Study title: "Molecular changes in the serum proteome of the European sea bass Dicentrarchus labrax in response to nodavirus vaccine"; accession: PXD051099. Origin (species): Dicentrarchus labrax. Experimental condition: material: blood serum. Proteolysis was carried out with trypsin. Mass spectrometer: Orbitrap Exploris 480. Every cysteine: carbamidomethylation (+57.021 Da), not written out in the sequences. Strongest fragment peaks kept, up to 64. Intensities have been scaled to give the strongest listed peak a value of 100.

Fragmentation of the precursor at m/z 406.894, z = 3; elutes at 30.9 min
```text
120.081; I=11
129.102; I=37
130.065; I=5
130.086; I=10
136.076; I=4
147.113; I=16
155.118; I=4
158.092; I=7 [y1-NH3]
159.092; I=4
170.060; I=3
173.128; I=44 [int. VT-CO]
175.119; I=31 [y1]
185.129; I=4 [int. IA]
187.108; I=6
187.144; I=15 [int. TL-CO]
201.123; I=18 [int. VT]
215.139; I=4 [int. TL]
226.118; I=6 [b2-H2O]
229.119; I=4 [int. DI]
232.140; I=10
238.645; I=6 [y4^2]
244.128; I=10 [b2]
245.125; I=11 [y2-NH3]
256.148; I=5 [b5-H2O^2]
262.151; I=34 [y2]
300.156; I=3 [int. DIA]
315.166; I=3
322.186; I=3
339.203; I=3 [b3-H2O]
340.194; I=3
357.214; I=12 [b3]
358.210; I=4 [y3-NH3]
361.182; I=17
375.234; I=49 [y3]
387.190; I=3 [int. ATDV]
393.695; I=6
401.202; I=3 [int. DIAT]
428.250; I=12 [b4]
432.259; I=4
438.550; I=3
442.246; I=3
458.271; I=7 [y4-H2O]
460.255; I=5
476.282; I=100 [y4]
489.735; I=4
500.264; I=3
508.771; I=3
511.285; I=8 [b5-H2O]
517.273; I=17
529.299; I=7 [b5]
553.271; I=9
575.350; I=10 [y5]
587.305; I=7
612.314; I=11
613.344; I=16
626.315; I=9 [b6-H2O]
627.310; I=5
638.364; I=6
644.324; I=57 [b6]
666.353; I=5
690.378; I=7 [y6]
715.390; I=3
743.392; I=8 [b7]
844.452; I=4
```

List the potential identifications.
KDIATDVTLSR (prob. 99%)